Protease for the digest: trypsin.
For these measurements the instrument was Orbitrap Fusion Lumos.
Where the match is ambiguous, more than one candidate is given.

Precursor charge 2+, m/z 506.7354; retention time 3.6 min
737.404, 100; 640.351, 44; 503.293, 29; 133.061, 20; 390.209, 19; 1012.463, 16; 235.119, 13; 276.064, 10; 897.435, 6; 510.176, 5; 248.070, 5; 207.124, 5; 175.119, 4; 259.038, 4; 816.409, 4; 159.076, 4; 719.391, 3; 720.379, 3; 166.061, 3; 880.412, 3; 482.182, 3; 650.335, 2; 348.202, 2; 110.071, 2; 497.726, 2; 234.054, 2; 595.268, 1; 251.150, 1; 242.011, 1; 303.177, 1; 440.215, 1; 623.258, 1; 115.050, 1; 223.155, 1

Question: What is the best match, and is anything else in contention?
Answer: DC[+57.0215]PHISQR [0.99]

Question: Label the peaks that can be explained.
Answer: 110.071 immonium H, 175.119 y1, 207.124 internal PH-28, 223.155 internal HI-28, 235.119 internal PH, 248.070 a2, 251.150 internal HI, 276.064 b2, 303.177 y2, 348.202 internal PHI, 390.209 y3, 440.215 y7-18^2, 482.182 a4, 497.726 precursor-18^2, 503.293 y4, 510.176 b4, 595.268 a5, 623.258 b5, 640.351 y5, 719.391 y6-18, 720.379 y6-17, 737.404 y6, 880.412 y7-17, 897.435 y7, 1012.463 precursor

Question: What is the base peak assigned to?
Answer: mz=737.404; ion=y6; description=the last 6 residues (PHISQR), charge 1+

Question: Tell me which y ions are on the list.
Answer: y1, y2, y3, y4, y5, y6 and y7.